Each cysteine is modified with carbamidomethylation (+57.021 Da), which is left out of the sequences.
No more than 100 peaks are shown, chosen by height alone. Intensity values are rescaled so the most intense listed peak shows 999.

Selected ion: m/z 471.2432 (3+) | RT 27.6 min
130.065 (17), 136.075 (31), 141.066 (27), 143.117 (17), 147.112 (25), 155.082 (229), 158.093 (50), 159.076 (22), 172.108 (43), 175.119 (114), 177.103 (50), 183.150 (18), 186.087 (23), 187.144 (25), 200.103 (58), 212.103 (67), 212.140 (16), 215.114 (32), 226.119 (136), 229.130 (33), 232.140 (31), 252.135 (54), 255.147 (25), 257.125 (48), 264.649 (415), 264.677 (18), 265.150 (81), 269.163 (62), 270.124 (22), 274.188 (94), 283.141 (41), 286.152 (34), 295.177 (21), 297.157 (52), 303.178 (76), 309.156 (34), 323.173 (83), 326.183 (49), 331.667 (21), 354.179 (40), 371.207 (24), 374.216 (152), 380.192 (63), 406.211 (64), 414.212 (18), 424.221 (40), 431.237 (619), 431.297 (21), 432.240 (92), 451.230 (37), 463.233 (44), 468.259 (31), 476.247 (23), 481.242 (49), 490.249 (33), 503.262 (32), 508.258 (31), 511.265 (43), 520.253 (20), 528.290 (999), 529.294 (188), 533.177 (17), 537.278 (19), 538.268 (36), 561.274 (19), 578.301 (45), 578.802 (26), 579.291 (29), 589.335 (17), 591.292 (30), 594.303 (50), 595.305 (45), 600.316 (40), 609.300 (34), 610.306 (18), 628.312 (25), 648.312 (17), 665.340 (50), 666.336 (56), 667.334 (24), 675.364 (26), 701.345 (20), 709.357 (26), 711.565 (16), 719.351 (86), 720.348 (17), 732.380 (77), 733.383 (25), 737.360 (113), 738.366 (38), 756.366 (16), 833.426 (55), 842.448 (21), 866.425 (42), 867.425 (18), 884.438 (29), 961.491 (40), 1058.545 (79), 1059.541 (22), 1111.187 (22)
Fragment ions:
y1	175.119
y2	232.140
y3	303.178
y4	374.216
y5	431.237
y6	528.290
y6++	264.649
y7	675.364
y8	732.380
y9	833.426
y11	961.491
y11++	481.242
y12	1058.545
y13++	578.301
b3	200.103
b4	257.125
b5	354.179
b6	451.230
b7	508.258
b8	579.291
b10	737.360
b11	884.438
y1-NH3	158.093
y2-NH3	215.114
y3-NH3	286.152
y5-NH3	414.212
y6-NH3	511.265
b7-H2O	490.249
b8-H2O	561.274
b10-H2O	719.351
b11-H2O	866.425
a3	172.108
a4	229.130
a5	326.183
int TG-H2O	141.066
int GP	155.082
int TG	159.076
int AGP	226.119
int GPP	252.135
int AAGP	297.157
int GPPG	309.156
int AGPP	323.173
int PPGAT	424.221
y6++ isotope	265.150
y5 isotope	432.240
y6 isotope	529.294
y13++ isotope	578.802
b10-H2O isotope	720.348
y8 isotope	733.383
b10 isotope	738.366
b11-H2O isotope	867.425
y12 isotope	1059.541
Possible identities:
1) GAAGPPGATGFPGAAGR (high)
Chemical formula: C61H94N20O19
Mass error: +5.2 ppm
Share of listed intensity explained: 76%
Bond coverage: 14 of 16
Source protein: Collagen alpha-1(I) chain (Col1a1, P11087)
Location: 855-871
Organism: Mus musculus
Order not shown by the fragments: G1-A3

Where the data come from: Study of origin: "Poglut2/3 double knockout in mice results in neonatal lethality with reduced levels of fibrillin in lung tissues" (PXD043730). Sample species: Mus musculus. The protease here was trypsin. Spectra were recorded on Q Exactive using HCD fragmentation.